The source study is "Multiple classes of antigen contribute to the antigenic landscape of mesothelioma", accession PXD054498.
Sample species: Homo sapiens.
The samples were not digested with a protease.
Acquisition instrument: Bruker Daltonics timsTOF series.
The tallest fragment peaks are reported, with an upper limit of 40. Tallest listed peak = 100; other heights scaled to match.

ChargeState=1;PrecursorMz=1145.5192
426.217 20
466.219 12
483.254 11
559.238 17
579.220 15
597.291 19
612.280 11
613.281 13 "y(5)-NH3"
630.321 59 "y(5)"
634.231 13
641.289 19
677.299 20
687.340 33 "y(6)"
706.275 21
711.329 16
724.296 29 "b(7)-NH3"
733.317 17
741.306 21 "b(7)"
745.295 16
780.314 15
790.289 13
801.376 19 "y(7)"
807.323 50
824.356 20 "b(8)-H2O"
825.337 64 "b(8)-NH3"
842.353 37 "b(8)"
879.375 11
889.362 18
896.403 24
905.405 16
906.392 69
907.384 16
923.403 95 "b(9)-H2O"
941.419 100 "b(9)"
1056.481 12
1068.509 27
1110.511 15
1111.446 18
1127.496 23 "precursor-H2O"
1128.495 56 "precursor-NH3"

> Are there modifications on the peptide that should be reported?
No, there is none to report.

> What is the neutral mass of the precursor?
1144.512 Da, obtained as 1 × (m/z − 1.00728).

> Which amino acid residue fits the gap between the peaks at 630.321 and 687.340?
Gap 57.019: glycine (G), residue mass 57.021.

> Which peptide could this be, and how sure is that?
{"TENNGPQTVW": 0.99}

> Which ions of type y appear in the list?
y5, y6 and y7.

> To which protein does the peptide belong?
Ankyrin repeat domain-containing protein 17 (ANKRD17, O75179), residues 2577 to 2586.

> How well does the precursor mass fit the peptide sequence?
A theoretical m/z of 1145.5222 puts the error at -2.6 ppm.